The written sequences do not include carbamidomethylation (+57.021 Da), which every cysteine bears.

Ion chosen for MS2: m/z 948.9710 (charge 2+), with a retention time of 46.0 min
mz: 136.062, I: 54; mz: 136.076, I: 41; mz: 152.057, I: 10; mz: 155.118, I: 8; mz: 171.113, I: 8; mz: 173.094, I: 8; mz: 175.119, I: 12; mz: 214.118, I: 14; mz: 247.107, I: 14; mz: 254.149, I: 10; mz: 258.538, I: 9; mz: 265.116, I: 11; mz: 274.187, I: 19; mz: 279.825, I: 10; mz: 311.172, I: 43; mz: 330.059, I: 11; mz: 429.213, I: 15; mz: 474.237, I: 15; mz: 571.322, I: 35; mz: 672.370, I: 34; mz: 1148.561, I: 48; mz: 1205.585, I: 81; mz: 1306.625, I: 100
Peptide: GVYTAVTGPSYETPAEVR
Confidence: highly likely
Calculated monoisotopic mass: 1895.9265 Da; Cleavages seen: 7 of 17; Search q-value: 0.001; Protein match: Purine nucleoside phosphorylase 1 (punA, P46354); Protein's organism: Bacillus subtilis; Neutral mass: 1895.927 Da
Annotation: y1 (175.119), y2 (274.187), y5 (571.322), y6 (672.370), y10 (1148.561), y11 (1205.585), y12 (1306.625), b5-18 (474.237), int(AV) (171.113), int(TA) (173.094), imm Y (136.076)

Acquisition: The sample originates from Bacillus subtilis. The sample: extract: phosphopeptide enrichment. Proteins were subjected to digestion with trypsin. MS/MS acquired on TripleTOF 5600.